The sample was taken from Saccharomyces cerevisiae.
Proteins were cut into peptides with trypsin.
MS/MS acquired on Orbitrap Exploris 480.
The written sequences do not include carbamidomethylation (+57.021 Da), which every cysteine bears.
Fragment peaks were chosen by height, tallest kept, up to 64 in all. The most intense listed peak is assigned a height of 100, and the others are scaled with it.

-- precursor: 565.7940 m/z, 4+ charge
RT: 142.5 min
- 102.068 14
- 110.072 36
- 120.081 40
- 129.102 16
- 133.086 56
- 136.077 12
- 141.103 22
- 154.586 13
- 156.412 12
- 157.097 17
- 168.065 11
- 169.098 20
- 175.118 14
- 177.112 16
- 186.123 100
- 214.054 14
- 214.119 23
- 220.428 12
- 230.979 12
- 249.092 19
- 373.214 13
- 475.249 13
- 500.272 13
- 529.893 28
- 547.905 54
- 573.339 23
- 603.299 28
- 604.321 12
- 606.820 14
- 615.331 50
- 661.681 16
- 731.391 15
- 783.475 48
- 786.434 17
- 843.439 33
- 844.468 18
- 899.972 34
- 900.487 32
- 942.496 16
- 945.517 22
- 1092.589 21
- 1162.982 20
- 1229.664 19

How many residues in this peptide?
It has 18 residues.

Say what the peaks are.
{"175.118": "y1", "475.249": "y3", "603.299": "y4", "731.391": "y5", "844.468": "y6", "945.517": "y7", "1092.589": "y8", "1229.664": "y9", "615.331": "y9^2", "843.439": "y13^2", "899.972": "y14^2", "214.119": "b2", "606.820": "y9-NH3^2", "186.123": "a2", "110.072": "immonium H", "120.081": "immonium F"}

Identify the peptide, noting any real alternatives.
NVTM[Oxidation]IDDLIHFTLKQWNR
ID confidence: confident, 99%

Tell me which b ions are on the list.
b2.

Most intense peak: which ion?
The ion observed at m/z 186.123 is a2. It represents the first 2 residues (NV), charge 1+, minus CO.

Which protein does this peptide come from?
Cytochrome b-c1 complex subunit 1, mitochondrial (COR1, P07256), residues 336 to 353.

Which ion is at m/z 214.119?
m/z 214.119 is assigned as b2, that is, the first 2 residues (NV), charge 1+.